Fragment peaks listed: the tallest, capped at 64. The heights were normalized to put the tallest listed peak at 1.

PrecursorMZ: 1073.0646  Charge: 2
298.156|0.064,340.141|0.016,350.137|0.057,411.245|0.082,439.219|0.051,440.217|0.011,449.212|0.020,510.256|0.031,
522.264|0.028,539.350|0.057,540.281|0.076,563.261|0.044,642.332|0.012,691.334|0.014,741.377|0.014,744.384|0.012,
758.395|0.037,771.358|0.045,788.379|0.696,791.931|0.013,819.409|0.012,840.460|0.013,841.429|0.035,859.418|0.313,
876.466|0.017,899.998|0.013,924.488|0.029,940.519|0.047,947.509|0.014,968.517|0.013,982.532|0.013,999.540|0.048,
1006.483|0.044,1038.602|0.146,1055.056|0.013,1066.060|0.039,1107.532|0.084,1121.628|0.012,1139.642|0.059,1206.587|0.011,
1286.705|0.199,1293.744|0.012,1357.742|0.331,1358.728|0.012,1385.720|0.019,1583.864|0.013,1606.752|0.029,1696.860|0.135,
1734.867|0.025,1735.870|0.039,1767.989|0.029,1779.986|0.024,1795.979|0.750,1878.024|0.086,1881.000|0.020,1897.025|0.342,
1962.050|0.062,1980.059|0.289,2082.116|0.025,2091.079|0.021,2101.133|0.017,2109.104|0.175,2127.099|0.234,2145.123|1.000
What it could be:
- [Delta:H(2)C(2)]-TGIIKPGM[Oxidation]VVTFAPQNVTTE	moderate
Fragment annotation: 563.261 [y5] | 691.334 [y6] | 788.379 [y7] | 859.418 [y8] | 1006.483 [y9] | 1107.532 [y10] | 1206.587 [y11] | 1606.752 [y15] | 1734.867 [y16] | 924.488 [y17^2] | 539.350 [b5] | 840.460 [b8] | 1038.602 [b10] | 1139.642 [b11] | 1286.705 [b12] | 1357.742 [b13] | 791.931 [b15^2] | 1795.979 [b17] | 1897.025 [b18] | 999.540 [b19^2] | 771.358 [y7-17] | 1121.628 [b11-18] | 940.519 [b18-17^2] | 1980.059 [b19-18] | 1767.989 [a17] | 2145.123 [precursor] | 1735.870 [y16 M+1]

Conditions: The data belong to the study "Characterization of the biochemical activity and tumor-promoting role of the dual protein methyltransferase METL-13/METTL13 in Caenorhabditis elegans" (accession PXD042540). Derived from Caenorhabditis elegans. enzyme=Glu-C.